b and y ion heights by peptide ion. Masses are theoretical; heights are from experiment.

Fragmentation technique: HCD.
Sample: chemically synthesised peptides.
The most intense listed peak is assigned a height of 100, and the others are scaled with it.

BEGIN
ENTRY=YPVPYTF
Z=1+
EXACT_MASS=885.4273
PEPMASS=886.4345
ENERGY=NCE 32
idx	m/z	I(rel)	annotation
1	166.086	3	y1
2	261.123	100	b2
3	267.134	31	y2
4	360.192	15	b3
5	430.197	7	y3
6	457.245	7	b4
7	527.250	56	y4
8	620.308	3	b5
9	626.318	4	y5
10	723.371	2	y6
END

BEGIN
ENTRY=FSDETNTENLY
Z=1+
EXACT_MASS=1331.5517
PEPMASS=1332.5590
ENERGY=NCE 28
idx	m/z	I(rel)	annotation
1	235.108	4	b2
2	295.165	3	y2
3	350.135	13	b3
4	409.208	5	y3
5	479.177	25	b4
6	580.225	27	b5
7	639.298	6	y5
8	694.268	36	b6
9	753.341	7	y6
10	795.316	41	b7
11	854.389	5	y7
12	924.358	39	b8
13	1038.401	43	b9
14	1098.459	10	y9
15	1151.485	100	b10
END

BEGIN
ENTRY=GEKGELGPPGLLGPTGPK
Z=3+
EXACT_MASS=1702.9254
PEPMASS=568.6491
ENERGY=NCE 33
idx	m/z	I(rel)	annotation
1	187.071	5	b2
2	244.166	7	y2
3	250.147	3	y5++
4	301.187	12	y3
5	315.166	3	b3
6	335.200	3	y7++
7	336.172	2	b7++
8	372.188	6	b4
9	384.698	8	b8++
10	402.235	3	y4
11	433.224	4	b9++
12	461.735	4	b10++
13	468.779	16	y10++
14	499.287	21	y5
15	501.230	7	b5
16	517.306	37	y11++
17	518.277	3	b11++
18	556.309	93	y6
19	614.314	11	b6
20	669.393	62	y7
21	671.336	63	b7
22	759.438	2	y16++
23	768.389	5	b8
24	782.477	12	y8
25	839.499	29	y9
26	922.463	24	b10
27	936.551	100	y10
28	1035.547	16	b11
END